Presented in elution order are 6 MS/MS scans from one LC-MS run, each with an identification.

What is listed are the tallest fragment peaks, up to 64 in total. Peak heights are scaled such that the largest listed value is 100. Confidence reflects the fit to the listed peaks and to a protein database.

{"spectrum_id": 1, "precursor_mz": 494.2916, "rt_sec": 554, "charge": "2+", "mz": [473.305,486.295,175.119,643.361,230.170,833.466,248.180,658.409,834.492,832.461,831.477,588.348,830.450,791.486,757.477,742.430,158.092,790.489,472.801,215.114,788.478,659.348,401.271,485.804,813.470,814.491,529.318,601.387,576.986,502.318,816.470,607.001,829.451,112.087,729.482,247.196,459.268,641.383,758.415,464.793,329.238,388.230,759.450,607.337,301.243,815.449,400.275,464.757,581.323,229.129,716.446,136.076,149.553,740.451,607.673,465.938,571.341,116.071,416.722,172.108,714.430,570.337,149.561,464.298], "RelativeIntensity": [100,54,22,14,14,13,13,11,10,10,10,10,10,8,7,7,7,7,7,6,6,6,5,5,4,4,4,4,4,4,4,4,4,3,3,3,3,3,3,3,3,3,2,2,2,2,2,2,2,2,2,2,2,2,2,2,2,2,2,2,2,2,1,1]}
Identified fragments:
175.119  y1 +R
459.268  y4 +NVA
659.348  y6 +AE
329.238  b1 +[TMT6plex]-V
400.275  b2 +A
529.318  b3 +E
643.361  b4 +N
742.430  b5 +V
813.470  b6 +A
158.092  y1-NH3
229.129  y2-NH3
301.243  a1
714.430  a5
112.087  Imm-R-NH3
230.170  whole tag
Proposed sequence: [TMT6plex]-VAENVAR - firm, 98%
Elemental formula: C39[13C]4H75N12[15N]O13; Monoisotopic mass: 986.5712 Da; Error: -2.6 ppm

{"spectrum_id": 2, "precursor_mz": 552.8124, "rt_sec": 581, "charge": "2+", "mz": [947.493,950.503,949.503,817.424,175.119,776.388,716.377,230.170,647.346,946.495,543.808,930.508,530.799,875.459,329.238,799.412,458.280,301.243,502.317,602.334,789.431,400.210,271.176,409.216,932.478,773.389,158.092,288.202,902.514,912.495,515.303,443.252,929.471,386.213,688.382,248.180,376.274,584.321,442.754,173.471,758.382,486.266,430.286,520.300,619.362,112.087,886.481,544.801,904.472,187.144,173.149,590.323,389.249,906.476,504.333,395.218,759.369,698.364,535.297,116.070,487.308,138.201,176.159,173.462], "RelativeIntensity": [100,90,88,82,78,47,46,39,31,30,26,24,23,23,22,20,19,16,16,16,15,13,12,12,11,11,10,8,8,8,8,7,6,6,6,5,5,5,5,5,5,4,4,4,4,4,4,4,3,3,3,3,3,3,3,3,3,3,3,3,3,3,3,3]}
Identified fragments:
175.119  y1 +R
288.202  y2 +I
389.249  y3 +T
590.323  y5 +SN
647.346  y6 +G
776.388  y7 +E
329.238  b1 +[TMT6plex]-V
458.280  b2 +E
515.303  b3 +G
602.334  b4 +S
716.377  b5 +N
817.424  b6 +T
930.508  b7 +I
158.092  y1-NH3
271.176  y2-NH3
486.266  y4-NH3
758.382  y7-H2O
584.321  b4-H2O
698.364  b5-H2O
799.412  b6-H2O
912.495  b7-H2O
301.243  a1
430.286  a2
487.308  a3
688.382  a5
789.431  a6
902.514  a7
543.808  prec-H2O^2+
112.087  Imm-R-NH3
230.170  whole tag
Proposed sequence: [TMT6plex]-VEGSNTIR - firm, 99%
Elemental formula: C43[13C]4H82N13[15N]O16; Monoisotopic mass: 1103.6138 Da; Error: -3.2 ppm

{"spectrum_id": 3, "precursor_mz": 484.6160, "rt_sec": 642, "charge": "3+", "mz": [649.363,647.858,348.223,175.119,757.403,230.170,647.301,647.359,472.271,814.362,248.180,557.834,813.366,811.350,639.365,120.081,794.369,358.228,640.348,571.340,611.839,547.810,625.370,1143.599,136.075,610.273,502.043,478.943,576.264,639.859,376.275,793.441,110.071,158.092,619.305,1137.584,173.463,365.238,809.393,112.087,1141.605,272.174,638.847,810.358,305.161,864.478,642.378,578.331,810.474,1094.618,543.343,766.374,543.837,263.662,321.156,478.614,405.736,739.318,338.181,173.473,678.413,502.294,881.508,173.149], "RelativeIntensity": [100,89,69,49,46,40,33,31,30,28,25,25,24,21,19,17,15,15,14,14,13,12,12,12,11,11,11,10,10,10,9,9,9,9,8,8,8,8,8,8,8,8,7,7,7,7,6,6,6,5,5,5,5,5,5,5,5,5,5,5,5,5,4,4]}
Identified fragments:
175.119  y1 +R
338.181  y2 +Y
348.223  y3^2+ +K[TMT6plex]
405.736  y4^2+ +D
881.508  y5 +A
1094.618  y7 +NV
547.810  y7^2+
358.228  b1 +[TMT6plex]-Q
472.271  b2 +N
571.340  b3 +V
642.378  b4 +A
757.403  b5 +D
557.834  b6^2+ +K[TMT6plex]
639.365  b7^2+ +Y
158.092  y1-NH3
321.156  y2-NH3
678.413  y3-NH3
793.441  y4-NH3
864.478  y5-NH3
543.343  a3
478.614  prec-H2O^3+
478.943  prec-NH3^3+
112.087  Imm-R-NH3
136.075  Imm-Y
230.170  whole tag
Proposed sequence: [TMT6plex]-QNVADK[TMT6plex]YR - firm, 99%
Elemental formula: C58[13C]8H108N16[15N]2O18; Monoisotopic mass: 1450.8298 Da; Error: -2.5 ppm

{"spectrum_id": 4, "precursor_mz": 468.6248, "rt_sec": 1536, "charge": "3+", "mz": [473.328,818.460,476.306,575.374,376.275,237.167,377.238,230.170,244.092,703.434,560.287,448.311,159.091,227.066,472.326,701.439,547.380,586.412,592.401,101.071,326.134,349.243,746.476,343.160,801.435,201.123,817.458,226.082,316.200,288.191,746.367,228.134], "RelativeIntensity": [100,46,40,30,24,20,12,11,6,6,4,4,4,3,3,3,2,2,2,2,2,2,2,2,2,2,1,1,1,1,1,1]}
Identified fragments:
376.275  y1 +K[TMT6plex]
473.328  y2 +P
237.167  y2^2+
586.412  y3 +L
701.439  y4 +D
377.238  b1 +[TMT6plex]-F
476.306  b2 +V
575.374  b3 +V
703.434  b4 +Q
818.460  b5 +D
801.435  b5-NH3
349.243  a1
448.311  a2
547.380  a3
228.134  int. VQ
244.092  int. QD
343.160  int. VQD
101.071  Imm-Q
230.170  whole tag
Proposed sequence: [TMT6plex]-FVVQDLPK[TMT6plex] - firm, 99%
Elemental formula: C61[13C]8H112N12[15N]2O16; Monoisotopic mass: 1402.8590 Da; Error: -4.6 ppm

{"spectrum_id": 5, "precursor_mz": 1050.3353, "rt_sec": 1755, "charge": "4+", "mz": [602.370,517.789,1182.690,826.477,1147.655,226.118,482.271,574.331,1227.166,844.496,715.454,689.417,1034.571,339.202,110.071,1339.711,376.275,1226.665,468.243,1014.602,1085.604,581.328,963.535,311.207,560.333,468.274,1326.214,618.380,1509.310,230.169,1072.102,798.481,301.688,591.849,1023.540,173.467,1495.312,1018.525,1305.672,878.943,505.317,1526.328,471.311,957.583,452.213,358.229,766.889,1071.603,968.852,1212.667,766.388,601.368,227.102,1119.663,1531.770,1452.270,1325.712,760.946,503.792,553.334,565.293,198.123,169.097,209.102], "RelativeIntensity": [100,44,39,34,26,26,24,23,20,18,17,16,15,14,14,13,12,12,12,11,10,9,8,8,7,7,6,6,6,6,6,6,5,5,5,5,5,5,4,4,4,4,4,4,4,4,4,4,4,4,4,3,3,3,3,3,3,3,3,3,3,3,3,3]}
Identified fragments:
376.275  y1 +K[TMT6plex]
505.317  y2 +E
602.370  y3 +P
301.688  y3^2+
715.454  y4 +I
844.496  y5 +E
957.583  y6 +I
1014.602  y7 +G
1182.690  y9 +PA
591.849  y9^2+
760.946  y12^2+ +PQL
1071.603  y18^2+
1526.328  y25^2+
358.229  b1 +[TMT6plex]-Q
471.311  b2 +I
618.380  b3 +F
689.417  b4 +A
826.477  b5 +H
963.535  b6 +H
482.271  b6^2+
1034.571  b7 +A
517.789  b7^2+
1147.655  b8 +I
574.331  b8^2+
1085.604  b16^2+
1226.665  b19^2+ +PGQ
1339.711  b21^2+ +PE
1452.270  b23^2+ +PQ
798.481  a5
1119.663  a8
169.097  int. PA
198.123  int. QP-CO
209.102  int. AH
226.118  int. QP
227.102  int. PE
339.202  int. PQL
452.213  int. QPEP
468.243  int. EPQL
565.293  int. PEPQL
581.328  int. PAGIEI
110.071  Imm-H
230.169  whole tag
1072.102  y18^2+ iso1
1227.166  b19^2+ iso1
Proposed sequence: [TMT6plex]-QIFAHHAIPPWERPFIPGQPEPQLPAGIEIPEK[TMT6plex] - good, 90%
Elemental formula: C193[13C]8H303N47[15N]2O49; Monoisotopic mass: 4197.2933 Da; Error: +4.5 ppm

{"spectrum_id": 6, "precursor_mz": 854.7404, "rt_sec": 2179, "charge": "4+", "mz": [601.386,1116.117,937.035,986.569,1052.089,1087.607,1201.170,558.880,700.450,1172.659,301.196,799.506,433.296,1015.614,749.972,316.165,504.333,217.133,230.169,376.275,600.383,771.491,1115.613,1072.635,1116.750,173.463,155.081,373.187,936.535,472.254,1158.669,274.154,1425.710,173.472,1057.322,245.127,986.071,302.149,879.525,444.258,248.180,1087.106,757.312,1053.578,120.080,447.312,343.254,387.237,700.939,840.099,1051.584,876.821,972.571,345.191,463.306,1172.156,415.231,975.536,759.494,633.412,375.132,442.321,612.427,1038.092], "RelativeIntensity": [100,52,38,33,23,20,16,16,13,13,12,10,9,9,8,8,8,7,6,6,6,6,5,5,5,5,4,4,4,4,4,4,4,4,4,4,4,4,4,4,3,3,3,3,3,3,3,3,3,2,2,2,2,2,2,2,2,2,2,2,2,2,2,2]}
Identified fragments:
376.275  y1 +K[TMT6plex]
433.296  y2 +G
504.333  y3 +A
601.386  y4 +P
301.196  y4^2+
700.450  y5 +V
771.491  y6 +A
1015.614  y8 +PF
1072.635  y9 +G
343.254  b1 +[TMT6plex]-I
442.321  b2 +V
612.427  b4 +GL
759.494  b5 +F
1116.750  b6 +K[TMT6plex]
558.880  b6^2+
749.972  b10^2+
799.506  b11^2+ +V
879.525  b12^2+ +C[Carbamidomethyl]
937.035  b13^2+ +D
986.569  b14^2+ +V
1052.089  b15^2+ +M
1087.607  b16^2+ +A
1116.117  b17^2+ +G
1172.659  b18^2+ +I
1201.170  b19^2+ +G
155.081  int. PG
217.133  int. PF-CO
245.127  int. PF
302.149  int. GPF
316.165  int. PFA
373.187  int. MAGI
375.132  int. VC[Carbamidomethyl]D
415.231  int. IGPF
120.080  Imm-F
230.169  whole tag
Proposed sequence: [TMT6plex]-IVGLFK[TMT6plex]PGEVVC[Carbamidomethyl]DVMAGIGPFAVPAGK[TMT6plex] - firm, 99%
Elemental formula: C150[13C]12H262N33[15N]3O39S2; Monoisotopic mass: 3414.9380 Da; Error: -1.6 ppm

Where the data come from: The specimen is from Thermochaetoides thermophila. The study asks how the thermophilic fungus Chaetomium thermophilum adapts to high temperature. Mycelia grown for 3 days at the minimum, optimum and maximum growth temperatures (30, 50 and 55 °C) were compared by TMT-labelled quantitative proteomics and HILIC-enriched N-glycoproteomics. Recorded for this sample: strain: CGMCC 3.17990; material: mycelium; medium: CCM medium; time: 3 days growth; temperature: 30, 50 and 55 °C mixed in one TMT set; fraction: 13. Digestion of the proteins employed trypsin. Instrument: Q Exactive Plus; fragmentation: HCD.